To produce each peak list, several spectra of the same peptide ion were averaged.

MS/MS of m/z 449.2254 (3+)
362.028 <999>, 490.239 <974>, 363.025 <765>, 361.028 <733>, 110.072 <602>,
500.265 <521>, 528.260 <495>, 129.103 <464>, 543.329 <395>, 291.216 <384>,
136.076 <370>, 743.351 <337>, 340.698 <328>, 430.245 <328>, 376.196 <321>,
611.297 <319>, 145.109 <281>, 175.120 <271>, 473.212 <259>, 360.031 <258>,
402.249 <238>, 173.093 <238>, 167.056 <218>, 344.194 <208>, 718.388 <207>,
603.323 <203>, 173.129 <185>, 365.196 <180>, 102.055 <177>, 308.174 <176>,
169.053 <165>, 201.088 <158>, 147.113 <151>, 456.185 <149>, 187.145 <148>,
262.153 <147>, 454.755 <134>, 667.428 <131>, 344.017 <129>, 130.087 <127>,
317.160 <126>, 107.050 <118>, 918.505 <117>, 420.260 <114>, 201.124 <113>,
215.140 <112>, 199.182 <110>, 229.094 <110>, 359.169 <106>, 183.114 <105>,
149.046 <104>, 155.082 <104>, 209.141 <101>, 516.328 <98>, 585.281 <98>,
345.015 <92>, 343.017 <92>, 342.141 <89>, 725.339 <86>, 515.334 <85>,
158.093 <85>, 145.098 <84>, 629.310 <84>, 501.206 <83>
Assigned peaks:
y1	175.120
y2	262.153
y3	376.196
y4	490.239
y5	603.323
b1	308.174
b2	365.196
b3	528.260
b4	629.310
b5	743.351
y1-NH3	158.093
y3-NH3	359.169
y4-NH3	473.212
b4-H2O	611.297
b5-H2O	725.339
a3	500.265
Y immonium	136.076
intact tag	145.109
Suggested sequence: (itraq4)-YGYTNINNSR (high)
Modifications: an iTRAQ 4-plex tag on the N-terminus
Formula: C55[13C]3H88N17[15N]O19
Calculated mass: 1344.6544 Da
Explained intensity: 34%
Cleavages seen: 9 of 9

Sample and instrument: Species: Plasmodium falciparum. For these spectra the fragmentation method was HCD.